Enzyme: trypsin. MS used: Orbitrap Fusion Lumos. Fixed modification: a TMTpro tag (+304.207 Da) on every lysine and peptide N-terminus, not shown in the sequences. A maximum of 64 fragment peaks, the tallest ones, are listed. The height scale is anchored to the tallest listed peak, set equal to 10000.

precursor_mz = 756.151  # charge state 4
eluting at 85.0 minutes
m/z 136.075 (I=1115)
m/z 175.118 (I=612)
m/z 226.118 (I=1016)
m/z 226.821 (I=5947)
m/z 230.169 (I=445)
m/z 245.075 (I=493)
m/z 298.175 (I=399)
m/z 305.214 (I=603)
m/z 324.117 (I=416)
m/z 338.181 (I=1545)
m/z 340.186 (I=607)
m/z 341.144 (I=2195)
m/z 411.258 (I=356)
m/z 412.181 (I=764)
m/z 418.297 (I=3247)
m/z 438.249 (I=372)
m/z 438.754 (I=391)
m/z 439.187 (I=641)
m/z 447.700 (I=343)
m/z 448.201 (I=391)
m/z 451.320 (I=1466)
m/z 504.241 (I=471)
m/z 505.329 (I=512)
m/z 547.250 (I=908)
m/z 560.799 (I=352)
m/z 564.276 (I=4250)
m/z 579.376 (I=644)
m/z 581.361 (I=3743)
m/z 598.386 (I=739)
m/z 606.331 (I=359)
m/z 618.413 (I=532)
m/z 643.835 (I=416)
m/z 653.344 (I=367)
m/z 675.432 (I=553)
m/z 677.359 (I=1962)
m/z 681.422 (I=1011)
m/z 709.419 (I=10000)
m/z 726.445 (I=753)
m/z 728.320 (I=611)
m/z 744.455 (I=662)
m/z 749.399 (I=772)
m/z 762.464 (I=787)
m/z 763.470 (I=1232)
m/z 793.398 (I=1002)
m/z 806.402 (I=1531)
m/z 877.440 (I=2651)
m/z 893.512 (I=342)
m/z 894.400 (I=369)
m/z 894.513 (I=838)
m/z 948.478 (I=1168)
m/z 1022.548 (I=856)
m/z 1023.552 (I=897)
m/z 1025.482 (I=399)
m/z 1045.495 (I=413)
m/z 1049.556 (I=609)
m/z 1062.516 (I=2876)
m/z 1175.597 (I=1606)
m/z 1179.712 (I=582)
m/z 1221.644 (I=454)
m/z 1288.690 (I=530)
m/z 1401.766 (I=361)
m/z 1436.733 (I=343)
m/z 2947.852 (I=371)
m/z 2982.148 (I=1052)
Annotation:
175.118: y_1
338.181: y_2
564.276: y_4
677.359: y_5
806.402: y_6
877.440: y_7
948.478: y_8
1062.516: y_9
1175.597: y_10
1288.690: y_11
1401.766: y_12
418.297: b_1
581.361: b_2
709.419: b_3
1049.556: b_6
1221.644: b_8
1436.733: b_10
547.250: y_4-NH3
1045.495: y_9-NH3
681.422: a_3
226.118: int(QP)
298.175: int(PSL)
340.186: int(Q(deam)IP)
341.144: int(PQD)
411.258: int(PSLI)
412.181: int(PQDA)
136.075: Imm-Y
305.214: intact tag
Suggested sequence: LYQPQDATTNPSLILNAAQ(deam)IPEYR
Probability: 0.99
Modified residues: deamidation on Q19; Molecular formula: C129[13C]7H214N32[15N]2O43; Monoisotopic mass: 3020.5780 Da; Bond coverage: 17 of 23; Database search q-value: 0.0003; Measured neutral mass: 3020.575 Da; Order taken from the database: P4-D6, A7-T8, T9-N10, P11-S12, P21-E22